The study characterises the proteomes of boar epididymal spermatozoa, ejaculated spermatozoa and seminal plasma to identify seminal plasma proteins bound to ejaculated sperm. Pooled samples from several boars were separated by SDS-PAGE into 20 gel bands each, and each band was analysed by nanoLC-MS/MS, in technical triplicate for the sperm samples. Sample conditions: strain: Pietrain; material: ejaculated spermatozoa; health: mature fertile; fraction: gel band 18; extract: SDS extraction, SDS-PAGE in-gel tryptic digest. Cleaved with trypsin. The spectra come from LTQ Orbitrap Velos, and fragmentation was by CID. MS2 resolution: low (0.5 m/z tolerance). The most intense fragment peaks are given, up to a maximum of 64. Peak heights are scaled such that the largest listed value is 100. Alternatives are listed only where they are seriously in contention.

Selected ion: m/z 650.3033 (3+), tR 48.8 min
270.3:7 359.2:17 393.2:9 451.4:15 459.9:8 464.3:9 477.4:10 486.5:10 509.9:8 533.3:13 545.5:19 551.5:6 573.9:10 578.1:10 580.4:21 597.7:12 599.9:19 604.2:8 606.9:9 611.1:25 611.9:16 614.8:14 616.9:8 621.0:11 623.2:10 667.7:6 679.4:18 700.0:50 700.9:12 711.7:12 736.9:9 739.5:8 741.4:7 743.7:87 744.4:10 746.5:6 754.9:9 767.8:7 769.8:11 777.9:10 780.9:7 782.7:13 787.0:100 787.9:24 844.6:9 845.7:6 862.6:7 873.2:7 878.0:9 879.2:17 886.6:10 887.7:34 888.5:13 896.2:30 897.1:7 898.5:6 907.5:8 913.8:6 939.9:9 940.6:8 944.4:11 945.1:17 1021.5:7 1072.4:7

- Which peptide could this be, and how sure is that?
  ASW[Dioxidation]SSLSM[Oxidation]DEKVELYR
Estimated confidence: 90%

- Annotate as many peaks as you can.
  451.4	y3
580.4	y4
679.4	y5
599.9	y9^2
700.0	y11^2
743.7	y12^2
787.0	y13^2
896.2	y14^2
939.9	y15^2
464.3	b4
898.5	b8
359.2	b3-18
533.3	b5-18
887.7	b15^2 or y14-17^2

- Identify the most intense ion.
  The signal at m/z 787.0 is annotated y13^2: the last 13 residues (SSLSMDEKVELYR), charge 2+.

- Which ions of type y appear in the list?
  y3, y4, y5, y9, y11, y12, y13, y14 and y15.